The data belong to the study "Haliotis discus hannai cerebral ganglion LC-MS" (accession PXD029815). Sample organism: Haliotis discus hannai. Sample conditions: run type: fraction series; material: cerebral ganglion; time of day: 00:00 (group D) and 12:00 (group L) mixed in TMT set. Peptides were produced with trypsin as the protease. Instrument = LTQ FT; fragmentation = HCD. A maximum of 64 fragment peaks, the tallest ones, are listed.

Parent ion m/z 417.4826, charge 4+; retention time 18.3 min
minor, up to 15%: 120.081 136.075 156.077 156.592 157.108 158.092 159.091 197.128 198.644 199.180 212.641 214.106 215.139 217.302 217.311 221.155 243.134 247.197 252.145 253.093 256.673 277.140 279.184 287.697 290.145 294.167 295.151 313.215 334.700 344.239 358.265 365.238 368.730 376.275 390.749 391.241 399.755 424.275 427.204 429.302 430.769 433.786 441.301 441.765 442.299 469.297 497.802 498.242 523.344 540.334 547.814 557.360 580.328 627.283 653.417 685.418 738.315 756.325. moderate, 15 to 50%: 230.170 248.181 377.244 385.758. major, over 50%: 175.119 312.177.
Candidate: [TMT6plex]-KAQQLIEEADHR
Estimated confidence: 0.80
Alternatives: K[TMT6plex]AQQLIEEADHR (0.20)
Too few site-determining ions to place the modification firmly.
Fragment assignments (top candidate):
| m/z | ion |
|---|---|
| 156.592 | y(2)++ |
| 157.108 | y(1)-H2O+ |
| 158.092 | y(1)-NH3+ |
| 175.119 | y(1)+ |
| 214.106 | y(3)++ |
| 215.139 | int. IE-CO |
| 230.170 | whole tag |
| 243.134 | int. IE |
| 253.093 | int. DH |
| 279.184 | b(3)++ |
| 294.167 | y(2)-H2O+ |
| 295.151 | y(2)-NH3+ |
| 312.177 | y(2)+ |
| 334.700 | b(4)-NH3++ |
| 358.265 | b(1)+ |
| 390.749 | b(5)-H2O++ |
| 391.241 | b(5)-NH3++ |
| 399.755 | b(5)++ |
| 427.204 | y(3)+ |
| 429.302 | b(2)+ |
| 498.242 | y(4)+ |
| 540.334 | b(3)-NH3+ |
| 557.360 | b(3)+ |
| 627.283 | y(5)+ |
| 685.418 | b(4)+ |
| 738.315 | y(6)-H2O+ |
| 756.325 | y(6)+ |